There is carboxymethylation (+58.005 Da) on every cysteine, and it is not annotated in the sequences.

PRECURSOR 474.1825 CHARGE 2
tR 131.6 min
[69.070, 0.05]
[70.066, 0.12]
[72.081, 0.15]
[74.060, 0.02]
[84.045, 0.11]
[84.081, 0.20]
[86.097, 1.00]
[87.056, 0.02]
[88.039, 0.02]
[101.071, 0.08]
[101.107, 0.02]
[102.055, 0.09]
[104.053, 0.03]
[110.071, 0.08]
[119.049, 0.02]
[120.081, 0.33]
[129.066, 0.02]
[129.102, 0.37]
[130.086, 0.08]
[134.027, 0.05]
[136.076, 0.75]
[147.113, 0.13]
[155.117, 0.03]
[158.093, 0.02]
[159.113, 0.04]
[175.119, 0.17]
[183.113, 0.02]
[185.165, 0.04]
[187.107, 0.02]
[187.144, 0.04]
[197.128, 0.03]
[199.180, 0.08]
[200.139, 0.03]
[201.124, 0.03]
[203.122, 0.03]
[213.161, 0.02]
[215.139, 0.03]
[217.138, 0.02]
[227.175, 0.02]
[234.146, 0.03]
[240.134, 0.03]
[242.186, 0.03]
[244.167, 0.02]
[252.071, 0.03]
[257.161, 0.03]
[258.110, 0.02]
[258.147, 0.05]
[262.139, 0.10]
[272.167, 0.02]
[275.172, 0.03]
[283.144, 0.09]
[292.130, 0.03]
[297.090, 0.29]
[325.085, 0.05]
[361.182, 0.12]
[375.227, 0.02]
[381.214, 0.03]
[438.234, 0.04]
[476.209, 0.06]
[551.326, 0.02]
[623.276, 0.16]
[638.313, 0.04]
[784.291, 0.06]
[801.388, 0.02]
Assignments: y1 +R = 175.119, y3 +AD = 361.182, y4 +D = 476.209, y5 +F = 623.276, y6 +C = 784.291, b2 +YC = 325.085, y1-NH3 = 158.093, a2 = 297.090, immonium D = 88.039, immonium F = 120.081, immonium Y = 136.076
Possible identities: {"YCFDADR": "85%", "anything else": "15%"}
Molecular formula: C40H54N10O15S
Mass error: +1.4 ppm
Cleavage: one end was not made by the enzyme
Residues whose order the peaks leave open: A5-D6

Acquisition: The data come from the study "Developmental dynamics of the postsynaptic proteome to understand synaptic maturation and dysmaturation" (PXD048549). Organisms in this study: Callithrix jacchus and Mus musculus. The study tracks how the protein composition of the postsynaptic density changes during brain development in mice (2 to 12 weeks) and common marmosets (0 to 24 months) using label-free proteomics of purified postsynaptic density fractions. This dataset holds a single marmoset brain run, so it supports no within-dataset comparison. Recorded for this sample: health: normal; time: adult; extract: postsynaptic density fraction. The sample was digested using trypsin. The peptide ions were fragmented by HCD; the mass spectrometer was Q Exactive HF-X.